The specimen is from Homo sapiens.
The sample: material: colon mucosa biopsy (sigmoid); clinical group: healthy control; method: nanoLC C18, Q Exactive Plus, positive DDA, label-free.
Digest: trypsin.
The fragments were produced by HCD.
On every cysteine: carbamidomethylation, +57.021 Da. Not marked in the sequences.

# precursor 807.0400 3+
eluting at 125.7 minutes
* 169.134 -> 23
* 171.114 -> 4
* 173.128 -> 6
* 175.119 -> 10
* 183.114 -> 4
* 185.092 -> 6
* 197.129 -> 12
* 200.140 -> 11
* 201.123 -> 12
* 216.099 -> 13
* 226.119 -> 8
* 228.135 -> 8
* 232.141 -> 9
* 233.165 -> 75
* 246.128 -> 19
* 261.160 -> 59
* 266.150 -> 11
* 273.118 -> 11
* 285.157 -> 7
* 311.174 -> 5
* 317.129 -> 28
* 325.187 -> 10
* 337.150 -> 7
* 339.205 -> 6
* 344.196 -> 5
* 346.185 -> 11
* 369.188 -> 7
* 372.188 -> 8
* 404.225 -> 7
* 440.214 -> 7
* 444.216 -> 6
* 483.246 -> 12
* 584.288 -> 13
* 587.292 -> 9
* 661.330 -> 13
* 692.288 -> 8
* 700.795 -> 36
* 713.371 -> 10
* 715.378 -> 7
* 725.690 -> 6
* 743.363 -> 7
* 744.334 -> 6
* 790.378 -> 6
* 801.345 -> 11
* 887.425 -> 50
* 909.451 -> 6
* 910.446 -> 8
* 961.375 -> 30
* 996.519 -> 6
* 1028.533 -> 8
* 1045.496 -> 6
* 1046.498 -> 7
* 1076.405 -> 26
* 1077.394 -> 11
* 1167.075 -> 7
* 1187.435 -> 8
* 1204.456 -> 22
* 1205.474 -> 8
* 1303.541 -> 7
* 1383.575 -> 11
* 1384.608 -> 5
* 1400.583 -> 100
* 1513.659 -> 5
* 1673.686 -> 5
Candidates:
* FLLSQGVCIPVQDCGCTHNGR with an M+1 precursor (prob. 55%)
* FLLSQ[Deamidated]GVCIPVQDCGCTHNGR (prob. 35%)
Deamidation and a 13C precursor both add about 1 Da.
Peak annotations under the best match: 1400.583: y12; 233.165: a2; 261.160: b2; 700.795: y12²⁺; 961.375: y8; 317.129: GVC internal; 1076.405: y9; 169.134: PV-CO internal; 1204.456: y10; 584.288: y5; 216.099: SQ internal; 201.123: LS internal; 483.246: y4; 197.129: PV internal; 200.140: VQ-CO internal; 273.118: SQG internal; 801.345: y7; 346.185: y3; 325.187: PVQ internal; 175.119: y1; 232.141: y2; 1187.435: y10-NH3; 228.135: VQ internal; 692.288: y12-NH3²⁺; 372.188: SQGV internal; 440.214: PVQD internal; 285.157: QGV internal; 1303.541: y11; 173.128: LS-CO internal; 1673.686: y14; 1513.659: y13; 183.114: LS-H2O internal